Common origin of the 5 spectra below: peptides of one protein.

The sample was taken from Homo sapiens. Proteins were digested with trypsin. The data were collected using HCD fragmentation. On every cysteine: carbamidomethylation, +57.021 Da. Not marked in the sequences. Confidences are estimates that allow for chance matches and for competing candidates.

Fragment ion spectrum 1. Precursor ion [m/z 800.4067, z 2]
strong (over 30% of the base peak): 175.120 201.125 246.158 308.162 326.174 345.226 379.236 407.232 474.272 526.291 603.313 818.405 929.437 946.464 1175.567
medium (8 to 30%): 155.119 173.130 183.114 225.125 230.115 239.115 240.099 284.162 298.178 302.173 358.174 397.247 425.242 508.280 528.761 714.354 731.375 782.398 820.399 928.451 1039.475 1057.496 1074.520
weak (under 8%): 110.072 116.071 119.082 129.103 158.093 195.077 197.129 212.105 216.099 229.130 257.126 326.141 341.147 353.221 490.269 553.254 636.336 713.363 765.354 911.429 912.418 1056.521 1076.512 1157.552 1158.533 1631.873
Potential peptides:
1. [-17.0265]-QLTVTQQSQEEVAR (confidence 99%)
Peak assignments: y1 at 175.12, y2 at 246.16, y3 at 345.23, y4 at 474.27, y5 at 603.31, y6 at 731.38, y7 at 818.41, y8 at 946.46, y9 at 1074.52, y10 at 1175.57, b2 at 225.13, b3 at 326.17, b4 at 425.24, b5 at 526.29, y1-NH3 at 158.09, y2-NH3 at 229.13, y6-H2O at 713.36, y8-H2O at 928.45, y8-NH3 at 929.44, y9-H2O at 1056.52, y9-NH3 at 1057.50, y9-H2O 2+ at 528.76, y10-H2O at 1157.55, b3-H2O at 308.16, b4-H2O at 407.23, b5-H2O at 508.28, b6-H2O at 636.34, a2 at 197.13, a3 at 298.18, a4 at 397.25, internal TV-CO at 173.13, internal TV-H2O at 183.11, internal TV at 201.13, internal TQ-H2O at 212.11, internal QS at 216.10, internal TQ at 230.12, internal QQ at 257.13, internal TVT-H2O at 284.16, internal TVT at 302.17, internal TQQ at 358.17

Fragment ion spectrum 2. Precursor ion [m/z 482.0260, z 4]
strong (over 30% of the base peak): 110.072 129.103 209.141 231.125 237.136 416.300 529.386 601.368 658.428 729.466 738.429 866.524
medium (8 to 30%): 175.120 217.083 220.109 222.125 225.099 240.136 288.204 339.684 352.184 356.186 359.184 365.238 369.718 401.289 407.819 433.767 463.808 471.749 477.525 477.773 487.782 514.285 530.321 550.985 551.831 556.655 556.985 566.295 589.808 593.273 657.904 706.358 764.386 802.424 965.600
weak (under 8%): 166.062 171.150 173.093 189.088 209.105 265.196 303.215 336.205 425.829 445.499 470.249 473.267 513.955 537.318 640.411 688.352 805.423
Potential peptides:
1. EKHSELVHVHAELLRK (confidence 99%)
Peak assignments: y2 at 303.22, y3 at 416.30, y4 at 529.39, y4 2+ at 265.20, y5 at 658.43, y6 at 729.47, y6 2+ at 365.24, y7 at 866.52, y7 2+ at 433.77, y8 at 965.60, y9 2+ at 551.83, y10 2+ at 601.37, y11 2+ at 657.90, y14 3+ at 556.66, y1-H2O at 129.10, y5-H2O at 640.41, b2-H2O at 240.14, b5-H2O at 593.27, b6-H2O at 706.36, b7-H2O at 805.42, b8-H2O 2+ at 471.75, b10-H2O 2+ at 589.81, prec-H2O 4+ at 477.53, prec-NH3 4+ at 477.77, internal SE-CO at 189.09, internal HA at 209.11, internal VH-CO at 209.14, internal SE at 217.08, internal HS at 225.10, internal VH at 237.14, internal VHV at 336.21, internal VHVH at 473.27, imm H at 110.07, y14 3+ isotope at 556.99

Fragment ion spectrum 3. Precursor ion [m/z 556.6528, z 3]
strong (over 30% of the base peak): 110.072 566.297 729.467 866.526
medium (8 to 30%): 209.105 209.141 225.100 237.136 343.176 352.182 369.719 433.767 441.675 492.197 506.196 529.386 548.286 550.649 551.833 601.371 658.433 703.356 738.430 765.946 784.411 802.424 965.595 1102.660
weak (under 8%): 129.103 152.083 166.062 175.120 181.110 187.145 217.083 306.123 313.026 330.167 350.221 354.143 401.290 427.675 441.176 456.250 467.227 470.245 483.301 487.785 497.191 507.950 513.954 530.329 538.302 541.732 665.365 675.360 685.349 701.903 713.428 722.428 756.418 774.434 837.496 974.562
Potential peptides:
1. HSELVHVHAELLRK (confidence 99%)
Peak assignments: y4 at 529.39, y5 at 658.43, y6 at 729.47, y7 at 866.53, y7 2+ at 433.77, y8 at 965.60, y8 2+ at 483.30, y9 at 1102.66, y9 2+ at 551.83, y10 2+ at 601.37, y12 2+ at 722.43, y13 2+ at 765.95, b2 at 225.10, b3 at 354.14, b4 at 467.23, b5 at 566.30, b6 at 703.36, b6 2+ at 352.18, b7 at 802.42, b8 2+ at 470.25, y1-H2O at 129.10, y12-H2O 2+ at 713.43, b5-H2O at 548.29, b6-H2O at 685.35, b6-H2O 2+ at 343.18, b7-H2O at 784.41, a5 at 538.30, a6 at 675.36, a7 at 774.43, prec-H2O 3+ at 550.65, internal HA-CO at 181.11, internal HA at 209.11, internal VH-CO at 209.14, internal SE at 217.08, internal VH at 237.14, internal SEL at 330.17, internal LVH at 350.22, imm H at 110.07

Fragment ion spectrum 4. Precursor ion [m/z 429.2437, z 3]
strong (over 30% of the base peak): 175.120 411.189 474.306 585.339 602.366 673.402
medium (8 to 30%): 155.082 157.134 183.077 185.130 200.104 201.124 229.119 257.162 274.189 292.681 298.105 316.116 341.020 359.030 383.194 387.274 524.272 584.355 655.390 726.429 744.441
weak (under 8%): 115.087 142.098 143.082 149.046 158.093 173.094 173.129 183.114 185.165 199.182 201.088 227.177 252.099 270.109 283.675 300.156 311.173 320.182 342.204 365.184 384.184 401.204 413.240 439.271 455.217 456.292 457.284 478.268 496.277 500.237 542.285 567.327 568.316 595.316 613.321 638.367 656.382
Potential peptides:
1. EADLLAAQSLVR (confidence 99%)
Peak assignments: y1 at 175.12, y2 at 274.19, y3 at 387.27, y4 at 474.31, y5 at 602.37, y6 at 673.40, y7 at 744.44, b2 at 201.09, b3 at 316.12, b5 at 542.29, b6 at 613.32, y1-NH3 at 158.09, y2-NH3 at 257.16, y4-H2O at 456.29, y4-NH3 at 457.28, y5-H2O at 584.36, y5-NH3 at 585.34, y5-H2O 2+ at 292.68, y6-H2O at 655.39, y6-NH3 at 656.38, y7-H2O at 726.43, b2-H2O at 183.08, b3-H2O at 298.11, b4-H2O at 411.19, b5-H2O at 524.27, b6-H2O at 595.32, a2 at 173.09, internal AA-CO at 115.09, internal AA at 143.08, internal LA-CO at 157.13, internal SL-CO at 173.13, internal SL-H2O at 183.11, internal LA at 185.13, internal LL-CO at 199.18, internal AQ at 200.10, internal SL at 201.12, internal LL at 227.18, internal DL at 229.12, internal ADL at 300.16, internal DLL at 342.20, internal ADLL at 413.24

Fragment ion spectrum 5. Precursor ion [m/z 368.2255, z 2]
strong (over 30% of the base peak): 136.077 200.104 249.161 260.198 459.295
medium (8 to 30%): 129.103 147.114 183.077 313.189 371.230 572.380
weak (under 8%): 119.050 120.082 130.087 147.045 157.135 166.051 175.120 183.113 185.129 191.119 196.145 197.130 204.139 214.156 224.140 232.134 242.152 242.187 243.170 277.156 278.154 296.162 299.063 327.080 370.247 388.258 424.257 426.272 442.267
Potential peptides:
1. YIAQLK (confidence 99%)
Peak assignments: y1 at 147.11, y2 at 260.20, y3 at 388.26, y4 at 459.30, y5 at 572.38, b2 at 277.16, y1-H2O at 129.10, y1-NH3 at 130.09, y2-H2O at 242.19, y2-NH3 at 243.17, y3-H2O at 370.25, y3-NH3 at 371.23, y4-NH3 at 442.27, a2 at 249.16, internal IA-CO at 157.14, internal IA at 185.13, internal AQ at 200.10, internal QL-CO at 214.16, internal QL at 242.15, internal IAQ at 313.19, internal IAQL at 426.27, imm Y at 136.08

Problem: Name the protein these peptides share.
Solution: Huntingtin-interacting protein 1-related protein (HIP1R, O75146).

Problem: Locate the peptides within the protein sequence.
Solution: YIAQLK (380-385), EKHSELVHVHAELLRK (452-467), HSELVHVHAELLRK (454-467), QLTVTQQSQEEVAR (474-487), EADLLAAQSLVR (567-578).

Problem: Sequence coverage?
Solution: The covered part amounts to 48 of 1068 residues (4%).